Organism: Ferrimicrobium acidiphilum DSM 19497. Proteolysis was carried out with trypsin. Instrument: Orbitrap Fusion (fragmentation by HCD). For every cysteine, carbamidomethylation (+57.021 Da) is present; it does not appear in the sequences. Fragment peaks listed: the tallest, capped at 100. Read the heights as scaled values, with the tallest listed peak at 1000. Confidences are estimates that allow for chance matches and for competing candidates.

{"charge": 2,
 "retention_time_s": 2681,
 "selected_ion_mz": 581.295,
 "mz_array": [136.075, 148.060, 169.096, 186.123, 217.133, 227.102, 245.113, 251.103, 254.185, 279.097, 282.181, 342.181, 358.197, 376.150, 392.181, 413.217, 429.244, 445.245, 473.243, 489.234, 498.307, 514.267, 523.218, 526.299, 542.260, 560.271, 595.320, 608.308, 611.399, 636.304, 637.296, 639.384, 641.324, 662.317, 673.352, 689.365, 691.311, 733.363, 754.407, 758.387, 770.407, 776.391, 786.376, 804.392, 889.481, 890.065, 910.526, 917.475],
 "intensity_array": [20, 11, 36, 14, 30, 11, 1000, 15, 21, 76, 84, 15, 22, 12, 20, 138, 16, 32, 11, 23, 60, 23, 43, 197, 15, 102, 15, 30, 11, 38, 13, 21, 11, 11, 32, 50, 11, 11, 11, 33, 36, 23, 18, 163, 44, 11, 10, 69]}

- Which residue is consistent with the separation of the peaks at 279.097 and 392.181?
  For a gap of 113.084, the match is leucine or isoleucine (L/I), with residue mass 113.084.

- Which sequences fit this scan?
  YDIPFPAIPE
Chance of being right: 0.99
Next best: none close

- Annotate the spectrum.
  y1 = 148.06, y2 = 245.11, y3 = 358.20, y6 = 673.35, y7 = 770.41, b2 = 279.10, b3 = 392.18, b4 = 489.23, b5 = 636.30, b7 = 804.39, b8 = 917.48, y2-H2O = 227.10, b7-H2O = 786.38, a2 = 251.10, a5 = 608.31, a8 = 889.48, int PA = 169.10, int PAI = 282.18, int PFP = 342.18, int PFPA = 413.22, int DIPF = 473.24, int PFPAI = 526.30, immonium Y = 136.08

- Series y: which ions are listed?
  y1, y2, y3, y6 and y7.

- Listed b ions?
  b2, b3, b4, b5, b7 and b8.

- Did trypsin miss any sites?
  No site was missed.